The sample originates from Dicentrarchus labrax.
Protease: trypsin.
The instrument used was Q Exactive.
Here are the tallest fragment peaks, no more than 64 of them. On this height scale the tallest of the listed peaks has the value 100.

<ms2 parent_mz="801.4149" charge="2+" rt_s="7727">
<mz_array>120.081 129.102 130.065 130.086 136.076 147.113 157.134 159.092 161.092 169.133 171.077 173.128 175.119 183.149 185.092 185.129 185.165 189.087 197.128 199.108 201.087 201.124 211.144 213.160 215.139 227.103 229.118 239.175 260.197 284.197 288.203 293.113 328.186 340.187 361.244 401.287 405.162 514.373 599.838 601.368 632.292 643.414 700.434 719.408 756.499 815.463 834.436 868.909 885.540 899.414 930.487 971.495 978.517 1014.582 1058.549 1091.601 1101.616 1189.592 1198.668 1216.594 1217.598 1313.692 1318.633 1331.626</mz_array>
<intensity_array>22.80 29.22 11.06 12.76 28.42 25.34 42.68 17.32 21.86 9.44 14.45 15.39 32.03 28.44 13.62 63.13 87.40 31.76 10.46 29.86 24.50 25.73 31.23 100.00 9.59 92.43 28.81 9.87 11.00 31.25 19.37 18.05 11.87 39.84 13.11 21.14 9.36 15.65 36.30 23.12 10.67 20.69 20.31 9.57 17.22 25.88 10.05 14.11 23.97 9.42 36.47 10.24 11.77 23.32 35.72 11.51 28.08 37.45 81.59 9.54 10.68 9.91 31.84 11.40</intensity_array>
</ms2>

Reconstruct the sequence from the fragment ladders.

Charge 2+ and m/z 801.4149 put the neutral mass of the precursor at 1600.815 Da.

Start at 19.018 (water plus a proton) and follow the y series from the C-terminus:
y1 175.119: +156.101 = R
y2 288.203: +113.084 = L/I
y3 401.287: +113.084 = L/I
y5 601.368: +200.081 = maybe A + E; order not shown
y6 700.434: +99.066 = V
y7 815.463: +115.029 = D
y8 930.487: +115.024 = D
y9 1058.549: +128.062 = Q
y10 1189.592: +131.043 = M
y11 1318.633: +129.041 = E
How far from the last y ion to MH+? 283.19 = a gap (residues unknown)

b series | from N-terminus | start H+ (1.007):
b2 185.129: +184.122 = maybe A + L/I; order not shown
b3 284.197: +99.068 = V

Combined: [gap 184.122]VEMQDDV[gap 200.081]LLR. These steps give only the mass of each gap. Leu and Ile weigh the same, so both are written L.

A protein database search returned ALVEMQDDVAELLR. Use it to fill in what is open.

184.122: AL, 184.121 by calculation
200.081: AE, 200.080 by calculation
Total: 1600.813 Da calculated, 1600.815 Da from the precursor.

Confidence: 0.99
Assigned peaks: y1 at 175.119, y2 at 288.203, y3 at 401.287, y5 at 601.368, y6 at 700.434, y7 at 815.463, y8 at 930.487, y9 at 1058.549, y10 at 1189.592, y11 at 1318.633, b2 at 185.129, b3 at 284.197, a2 at 157.134